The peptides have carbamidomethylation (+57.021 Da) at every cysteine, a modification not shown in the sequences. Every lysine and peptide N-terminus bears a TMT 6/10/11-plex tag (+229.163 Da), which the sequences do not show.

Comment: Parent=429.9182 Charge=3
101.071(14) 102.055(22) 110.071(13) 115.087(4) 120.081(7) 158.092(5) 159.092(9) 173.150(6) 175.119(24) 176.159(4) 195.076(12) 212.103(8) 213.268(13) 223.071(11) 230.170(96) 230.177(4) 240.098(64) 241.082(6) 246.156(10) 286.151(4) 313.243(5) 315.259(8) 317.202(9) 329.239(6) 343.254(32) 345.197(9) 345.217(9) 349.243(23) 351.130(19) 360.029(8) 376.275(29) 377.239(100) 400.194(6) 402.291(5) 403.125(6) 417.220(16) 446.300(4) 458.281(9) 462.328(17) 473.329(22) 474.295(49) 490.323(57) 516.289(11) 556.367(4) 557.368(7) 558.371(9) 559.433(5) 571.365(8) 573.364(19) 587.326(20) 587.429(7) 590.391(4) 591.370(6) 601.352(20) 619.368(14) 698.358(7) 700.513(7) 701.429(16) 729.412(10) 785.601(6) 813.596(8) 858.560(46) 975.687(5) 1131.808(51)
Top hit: LMVQAVNQR
ID confidence: 0.99
Modifications: only the fixed ones | Formula: C52[13C]4H99N16[15N]O15S | Monoisotopic mass: 1286.7332 Da | Error: -0.3 ppm | Matched intensity: 31% | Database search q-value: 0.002 | Protein: Palladin (PALLD, Q8WX93) | Position in protein: 1090-1098 | Organism: Homo sapiens | Precursor neutral mass: 1286.733 Da | Stretches of unproven order: N7-Q8
Assignments: 175.119 [y1], 417.220 [y3], 516.289 [y4], 587.326 [y5], 343.254 [b1], 474.295 [b2], 573.364 [b3], 701.429 [b4], 158.092 [y1-NH3], 286.151 [y2-NH3], 400.194 [y3-NH3], 698.358 [y6-NH3], 315.259 [a1], 446.300 [a2], 101.071 [imm(Q)], 230.170 [tag ion]

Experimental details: The analysed material came from Homo sapiens. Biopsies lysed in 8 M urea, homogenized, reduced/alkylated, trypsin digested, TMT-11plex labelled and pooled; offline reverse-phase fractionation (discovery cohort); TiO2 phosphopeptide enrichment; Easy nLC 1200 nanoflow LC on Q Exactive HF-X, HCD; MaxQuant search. Conditions of this sample: material: esophageal biopsy; multiplexed: Barrett's esophagus, paired adjacent normal and non-Barrett's control biopsies. Proteolysis: trypsin. The instrument in this experiment was Q Exactive HF-X. Fragment peaks have been charge-reduced to 1+ wherever their charge could be determined.